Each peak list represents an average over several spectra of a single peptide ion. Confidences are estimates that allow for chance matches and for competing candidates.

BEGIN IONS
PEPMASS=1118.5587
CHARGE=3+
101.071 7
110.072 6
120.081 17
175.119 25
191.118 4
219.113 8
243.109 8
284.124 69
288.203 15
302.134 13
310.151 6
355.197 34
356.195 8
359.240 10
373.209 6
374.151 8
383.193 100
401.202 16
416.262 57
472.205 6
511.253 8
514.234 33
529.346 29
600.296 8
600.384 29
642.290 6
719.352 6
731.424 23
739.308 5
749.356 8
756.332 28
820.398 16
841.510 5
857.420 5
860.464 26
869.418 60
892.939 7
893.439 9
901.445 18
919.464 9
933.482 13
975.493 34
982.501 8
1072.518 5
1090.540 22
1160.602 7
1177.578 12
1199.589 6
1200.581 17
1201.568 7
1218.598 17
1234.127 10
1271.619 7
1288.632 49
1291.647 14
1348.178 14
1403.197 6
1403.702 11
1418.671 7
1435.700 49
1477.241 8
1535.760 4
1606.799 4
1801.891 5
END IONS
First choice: GLNVM[+15.9949]QN[+0.9840]LLTAHPDVQAVFAQNDEMALGALR (0.75); alternatively GLN[+0.9840]VM[+15.9949]QNLLTAHPDVQAVFAQNDEMALGALR (0.15)
Same sequence; the site is what is uncertain.
Assignments for the leading candidate:
b8-H2O: 869.418
y4: 416.262
y13: 1435.700
y12: 1288.632
y9: 975.493
b5-NH3: 514.234
y5: 529.346
y6: 600.384
b7-H2O: 756.332
y8: 860.464
y1: 175.119
y7: 731.424
b17-H2O 2+: 901.445
imm(F): 120.081
y2: 288.203
y25 2+: 1348.178
b12-H2O: 1291.647
y22 2+: 1177.578
y26-NH3 2+: 1403.702
y3: 359.240
y23 2+: 1234.127
y11-H2O 2+: 600.296
int. FA: 219.113
b9-H2O: 982.501
int. PDVQA: 511.253
int. QN: 243.109
y13-NH3: 1418.671
imm(Q): 101.071
int. TAH: 310.151
b6-NH3: 642.290
imm(H): 110.072
y26-H2O 2+: 1403.197
y11-H2O: 1199.589
y10-NH3: 1072.518
b17-H2O: 1801.891
int. FA-CO: 191.118

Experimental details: The sample was taken from Escherichia coli. Fragmentation technique: HCD.